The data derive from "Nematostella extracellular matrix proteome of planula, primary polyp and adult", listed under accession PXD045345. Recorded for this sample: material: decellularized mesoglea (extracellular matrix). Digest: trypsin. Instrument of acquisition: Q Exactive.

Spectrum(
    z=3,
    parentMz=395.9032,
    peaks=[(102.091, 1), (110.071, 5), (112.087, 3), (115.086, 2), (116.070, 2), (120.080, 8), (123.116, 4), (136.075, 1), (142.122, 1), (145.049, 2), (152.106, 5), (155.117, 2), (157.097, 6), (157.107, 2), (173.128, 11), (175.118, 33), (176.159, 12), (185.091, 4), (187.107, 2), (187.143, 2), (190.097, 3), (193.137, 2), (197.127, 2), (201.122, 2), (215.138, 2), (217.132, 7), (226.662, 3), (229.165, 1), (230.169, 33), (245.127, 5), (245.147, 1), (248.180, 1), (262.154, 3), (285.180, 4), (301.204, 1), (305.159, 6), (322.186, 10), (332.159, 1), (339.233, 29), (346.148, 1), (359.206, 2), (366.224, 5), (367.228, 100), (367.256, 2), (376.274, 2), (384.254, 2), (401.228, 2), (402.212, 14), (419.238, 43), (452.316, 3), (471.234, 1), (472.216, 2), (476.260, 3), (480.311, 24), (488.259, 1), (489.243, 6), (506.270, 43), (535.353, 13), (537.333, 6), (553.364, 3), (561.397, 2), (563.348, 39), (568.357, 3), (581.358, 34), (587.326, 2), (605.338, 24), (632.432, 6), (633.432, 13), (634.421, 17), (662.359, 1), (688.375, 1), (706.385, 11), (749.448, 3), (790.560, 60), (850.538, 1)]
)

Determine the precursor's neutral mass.
In daltons, 1184.688, from (m/z − 1.00728) × 3.

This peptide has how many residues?
Its length is 8 residues.

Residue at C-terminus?
Arginine (R).

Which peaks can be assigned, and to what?
110.071	immonium H
112.087	immonium R-NH3
120.080	immonium F
157.097	int. SP-CO
157.107	y1-H2O
173.128	int. TV-CO
175.118	y1
185.091	int. SP
187.107	int. VS
187.143	int. LT-CO
197.127	int. LT-H2O
201.122	int. TV
215.138	int. LT
230.169	intact tag
245.127	y4-NH3(2+)
305.159	y2-NH3
322.186	y2
332.159	int. SPF
339.233	a1
367.228	b1
401.228	y7-H2O(2+)
402.212	y3-NH3
419.238	y3
452.316	a2
480.311	b2
488.259	y4-H2O
489.243	y4-NH3
506.270	y4
553.364	a3
563.348	b3-H2O
581.358	b3
587.326	y5-H2O
605.338	y5
688.375	y6-H2O
706.385	y6
749.448	b5-H2O

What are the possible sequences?
(+229.16)-HLTVSPFR [0.99]